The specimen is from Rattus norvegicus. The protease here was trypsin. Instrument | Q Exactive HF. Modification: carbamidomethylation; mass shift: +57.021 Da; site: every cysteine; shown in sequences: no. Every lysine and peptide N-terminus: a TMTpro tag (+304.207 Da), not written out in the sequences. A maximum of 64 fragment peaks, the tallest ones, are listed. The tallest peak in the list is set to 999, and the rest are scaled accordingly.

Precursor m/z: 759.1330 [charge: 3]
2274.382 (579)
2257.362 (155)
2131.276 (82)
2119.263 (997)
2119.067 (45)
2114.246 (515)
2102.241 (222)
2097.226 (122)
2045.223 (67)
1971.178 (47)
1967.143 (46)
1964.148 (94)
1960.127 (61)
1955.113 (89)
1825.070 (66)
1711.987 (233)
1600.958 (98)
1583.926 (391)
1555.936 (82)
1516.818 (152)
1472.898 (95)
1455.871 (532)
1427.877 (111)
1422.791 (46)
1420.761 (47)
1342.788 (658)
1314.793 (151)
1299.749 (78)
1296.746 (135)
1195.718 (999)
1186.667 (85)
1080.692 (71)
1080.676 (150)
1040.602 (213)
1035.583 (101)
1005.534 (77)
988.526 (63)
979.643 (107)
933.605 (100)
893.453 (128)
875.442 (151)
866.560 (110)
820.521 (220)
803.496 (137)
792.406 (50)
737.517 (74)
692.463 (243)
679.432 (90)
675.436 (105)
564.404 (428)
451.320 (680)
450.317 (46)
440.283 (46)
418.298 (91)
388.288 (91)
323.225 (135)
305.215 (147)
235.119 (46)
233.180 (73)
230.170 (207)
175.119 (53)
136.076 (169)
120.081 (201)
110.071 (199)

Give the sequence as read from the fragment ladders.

Since the precursor at m/z 759.1330 has charge 3+, its neutral mass is 2274.377 Da.

Series: y; read from: C-terminus; start: water plus a proton (19.018):
y1 451.320: +432.302 = K(+304.21)
y2 564.404: +113.084 = L/I
y3 692.463: +128.059 = Q
y4 820.521: +128.058 = Q
y5 933.605: +113.084 = L/I
y6 1080.676: +147.071 = F
y8 1296.746: +216.070 = perhaps D + T, or E + S (order unknown)
Mass difference, last y ion to MH+: 978.64 = a gap, left open

b ladder from the N-terminus, baseline proton = 1.007:
b1 737.517: +736.510 = K(+304.21) with the terminal +304.21
b2 866.560: +129.043 = E
b3 979.643: +113.083 = L/I
b4 1080.692: +101.049 = T
b5 1195.718: +115.026 = D
b6 1342.788: +147.070 = F
b7 1455.871: +113.083 = L/I
b8 1583.926: +128.055 = Q
b9 1711.987: +128.061 = Q
b10 1825.070: +113.083 = L/I
Gap from the last b ion to MH+ - H2O: 432.30 = K(+304.21)

Record: peptide KELTDFLQQLK, matched; mass 2274.377 Da, calculated. The ladders do not distinguish L from I.

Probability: 99%
Annotation: 120.081 F immonium | 305.215 tag ion | 451.320 y1 | 564.404 y2 | 675.436 y3-NH3 | 692.463 y3 | 737.517 b1 | 803.496 y4-NH3 | 820.521 y4 | 866.560 b2 | 933.605 y5 | 979.643 b3 | 1080.676 y6 | 1080.692 b4 | 1195.718 b5 | 1296.746 y8 | 1314.793 a6 | 1342.788 b6 | 1427.877 a7 | 1455.871 b7 | 1555.936 a8 | 1583.926 b8 | 1711.987 b9 | 1825.070 b10